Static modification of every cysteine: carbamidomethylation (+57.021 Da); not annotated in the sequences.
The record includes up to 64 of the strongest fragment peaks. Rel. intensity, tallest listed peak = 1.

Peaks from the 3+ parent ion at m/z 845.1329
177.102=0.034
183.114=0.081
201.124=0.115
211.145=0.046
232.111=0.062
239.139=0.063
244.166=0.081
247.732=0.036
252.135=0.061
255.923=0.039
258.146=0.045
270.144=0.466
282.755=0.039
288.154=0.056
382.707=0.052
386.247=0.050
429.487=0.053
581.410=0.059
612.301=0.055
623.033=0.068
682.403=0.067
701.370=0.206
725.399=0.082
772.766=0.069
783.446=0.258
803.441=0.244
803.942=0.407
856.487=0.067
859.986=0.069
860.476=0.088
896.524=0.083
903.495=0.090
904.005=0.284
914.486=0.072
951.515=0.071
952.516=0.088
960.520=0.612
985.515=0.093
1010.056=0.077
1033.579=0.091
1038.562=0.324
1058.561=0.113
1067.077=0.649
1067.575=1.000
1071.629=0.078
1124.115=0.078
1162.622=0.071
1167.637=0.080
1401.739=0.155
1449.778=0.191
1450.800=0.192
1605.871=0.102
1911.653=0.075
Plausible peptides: {"LSSLGGVNSLGVSSLEHITHSLLGR": "99%"}
Molecular formula: C109H185N33O36 | Precursor error: +4.3 ppm | Matched intensity: 70% | Bond coverage: 16 of 24 | Source protein: Peroxisomal ATPase PEX1 (PEX1, O43933) | Location: 553-577 | Organism: Homo sapiens
Peaks accounted for:
m/z 1067.575: b12-NH3
m/z 1067.077: y21++
m/z 960.520: y18++
m/z 270.144: b3-H2O
m/z 803.942: y15++ isotope
m/z 1038.562: y20++
m/z 783.446: y7
m/z 803.441: y15++
m/z 1449.778: y13
m/z 201.124: b2
m/z 1058.561: y21-NH3++
m/z 1605.871: y15
m/z 985.515: b11
m/z 1033.579: y9
m/z 903.495: y17++
m/z 896.524: y8
m/z 725.399: y13++
m/z 183.114: b2-H2O
m/z 1010.056: y19++
m/z 1162.622: y10
m/z 951.515: y18-H2O++
m/z 859.986: y16++
m/z 682.403: y6
m/z 288.154: b3
m/z 258.146: int(SLG)

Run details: Sample organism: Homo sapiens. Experimental condition: run type: fraction series; strain: MHCC97H; material: cells; health: hepatocellular carcinoma; method: Q Exactive, data-dependent LC-MS/MS; fraction: fraction 20. Peptide fragmentation: HCD.